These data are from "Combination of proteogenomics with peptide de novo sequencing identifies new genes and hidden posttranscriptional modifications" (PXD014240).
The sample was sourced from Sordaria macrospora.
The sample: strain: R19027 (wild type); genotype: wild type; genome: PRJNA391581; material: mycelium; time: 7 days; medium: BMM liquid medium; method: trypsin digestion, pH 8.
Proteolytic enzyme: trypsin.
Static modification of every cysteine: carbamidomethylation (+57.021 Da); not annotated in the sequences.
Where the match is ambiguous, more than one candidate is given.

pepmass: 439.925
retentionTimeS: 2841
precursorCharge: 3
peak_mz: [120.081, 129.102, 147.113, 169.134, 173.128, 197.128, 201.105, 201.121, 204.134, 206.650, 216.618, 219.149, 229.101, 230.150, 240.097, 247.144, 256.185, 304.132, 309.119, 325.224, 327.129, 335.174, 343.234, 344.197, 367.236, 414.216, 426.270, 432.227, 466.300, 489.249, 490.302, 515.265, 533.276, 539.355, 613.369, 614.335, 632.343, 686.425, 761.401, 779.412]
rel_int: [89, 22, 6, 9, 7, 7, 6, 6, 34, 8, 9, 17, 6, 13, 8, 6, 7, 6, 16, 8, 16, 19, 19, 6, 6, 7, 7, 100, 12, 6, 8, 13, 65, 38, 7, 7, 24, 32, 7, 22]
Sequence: TKIPVFVTPMGK
Probability correct: 99%
Molecular formula: C62H104N14O15S; Monoisotopic mass: 1316.7526 Da; Bond coverage: 9 of 11; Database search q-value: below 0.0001; Protein: Pyruvate decarboxylase (SMACR_03488, A0A8S8ZJ11); Protein positions: 246-257; Taxon: Sordaria macrospora; Measured neutral mass: 1316.753 Da
Peak identities: 432.227 = y4, 120.081 = immonium F, 533.276 = y5, 539.355 = b5, 204.134 = y2, 686.425 = b6, 632.343 = y6, 779.412 = y7, 129.102 = y1-H2O, 343.234 = b3, 335.174 = y3, 219.149 = internal-VF-CO, 515.265 = y5-H2O, 230.150 = b2, 169.134 = internal-PV-CO, 216.618 = y4²⁺, 325.224 = b3-H2O, 614.335 = y6-H2O, 197.128 = internal-PV, 761.401 = y7-H2O, 173.128 = internal-VT-CO, 414.216 = y4-H2O, 344.197 = internal-PVF, 201.121 = internal-VT, 147.113 = y1, 201.105 = internal-PM-CO, 229.101 = internal-PM, 247.144 = internal-VF